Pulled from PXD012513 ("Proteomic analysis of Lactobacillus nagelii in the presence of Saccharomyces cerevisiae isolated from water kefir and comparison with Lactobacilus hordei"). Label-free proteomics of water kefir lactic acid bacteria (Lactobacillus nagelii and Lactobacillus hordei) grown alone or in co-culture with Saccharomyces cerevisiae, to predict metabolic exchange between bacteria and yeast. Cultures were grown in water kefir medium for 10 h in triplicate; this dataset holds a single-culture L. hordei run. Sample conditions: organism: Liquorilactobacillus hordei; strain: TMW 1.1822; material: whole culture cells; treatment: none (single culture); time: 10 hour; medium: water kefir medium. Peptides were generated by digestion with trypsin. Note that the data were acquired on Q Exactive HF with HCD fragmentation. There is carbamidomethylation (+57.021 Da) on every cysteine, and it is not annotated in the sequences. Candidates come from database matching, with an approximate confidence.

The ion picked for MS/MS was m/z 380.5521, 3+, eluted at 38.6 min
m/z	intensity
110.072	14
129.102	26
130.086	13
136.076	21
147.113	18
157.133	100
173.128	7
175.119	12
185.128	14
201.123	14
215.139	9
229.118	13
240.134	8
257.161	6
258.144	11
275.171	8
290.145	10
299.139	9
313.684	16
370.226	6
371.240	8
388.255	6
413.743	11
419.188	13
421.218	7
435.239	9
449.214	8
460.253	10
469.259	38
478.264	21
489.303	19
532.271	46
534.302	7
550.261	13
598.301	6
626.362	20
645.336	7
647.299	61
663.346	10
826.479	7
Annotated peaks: {"y1": 147.113, "y2": 275.171, "y3": 388.255, "y4": 489.303, "y5": 626.362, "y5^2": 313.684, "y6^2": 370.226, "y7": 826.479, "y7^2": 413.743, "y8^2": 478.264, "b2": 185.128, "y1-18": 129.102, "y1-17": 130.086, "y2-18": 257.161, "y2-17": 258.144, "y8-18^2": 469.259, "a2": 157.133, "internal SI-28": 173.128, "internal SI": 201.123, "internal TI": 215.139, "H immonium": 110.072}
Candidate sequences: {"AIESIHTIQK": "99%"}
Modifications: none; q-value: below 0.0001; Species: Liquorilactobacillus hordei; Neutral mass: 1138.634 Da